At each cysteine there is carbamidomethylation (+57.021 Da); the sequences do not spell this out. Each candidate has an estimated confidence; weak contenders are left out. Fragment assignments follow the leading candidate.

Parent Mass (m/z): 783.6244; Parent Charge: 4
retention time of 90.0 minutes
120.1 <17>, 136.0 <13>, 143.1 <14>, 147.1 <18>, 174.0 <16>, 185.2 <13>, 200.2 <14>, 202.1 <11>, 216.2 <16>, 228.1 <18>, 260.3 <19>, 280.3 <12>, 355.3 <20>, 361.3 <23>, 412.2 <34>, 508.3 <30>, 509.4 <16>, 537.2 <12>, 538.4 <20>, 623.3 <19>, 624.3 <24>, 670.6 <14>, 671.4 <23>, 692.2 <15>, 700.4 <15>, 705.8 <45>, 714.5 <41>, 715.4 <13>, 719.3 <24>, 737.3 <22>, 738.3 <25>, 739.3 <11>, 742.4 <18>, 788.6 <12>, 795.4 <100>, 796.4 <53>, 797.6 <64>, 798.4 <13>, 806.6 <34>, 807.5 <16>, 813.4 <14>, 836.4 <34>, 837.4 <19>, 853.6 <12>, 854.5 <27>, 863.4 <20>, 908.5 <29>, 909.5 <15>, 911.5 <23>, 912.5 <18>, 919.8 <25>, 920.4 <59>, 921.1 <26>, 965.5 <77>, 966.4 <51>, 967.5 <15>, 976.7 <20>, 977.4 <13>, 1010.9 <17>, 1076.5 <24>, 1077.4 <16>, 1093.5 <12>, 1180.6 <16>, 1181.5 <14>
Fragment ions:
y(1)	147.1
y(2)	260.3
y(3)	361.3
y(4)	508.3
y(5)	623.3
y(6)	738.3
y(7)	795.4
y(8)	908.5
y(9)	965.5
y(10)	1093.5
y(11)	1180.6
b(4)	537.2
b(5)	624.3
b(6)	737.3
b(7)	836.4
b(12) 2+	714.5
b(14) 2+	806.6
b(16) 2+	919.8
b(17) 2+	976.7
y(10)-NH3	1076.5
b(6)-H2O	719.3
b(14)-H2O 2+	797.6
immonium F	120.1
y(6) iso1	739.3
y(7) iso1	796.4
b(7) iso1	837.4
y(8) iso1	909.5
y(9) iso1	966.4
y(10)-NH3 iso1	1077.4
y(11) iso1	1181.5
Top hit: FDHHSIVGDNW(diox)SPSLNLSQGLGDDFTLK
Est. probability: 80%
Competing matches: something else, probability 20%

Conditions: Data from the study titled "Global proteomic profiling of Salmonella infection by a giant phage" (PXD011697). Taxonomy: Salmonella phage SPN3US. Sample details: material: cells; medium: M9CA medium with glucose. For digestion, trypsin was used. Instrument = Orbitrap Fusion Lumos. MS2 resolution: low (0.5 m/z tolerance).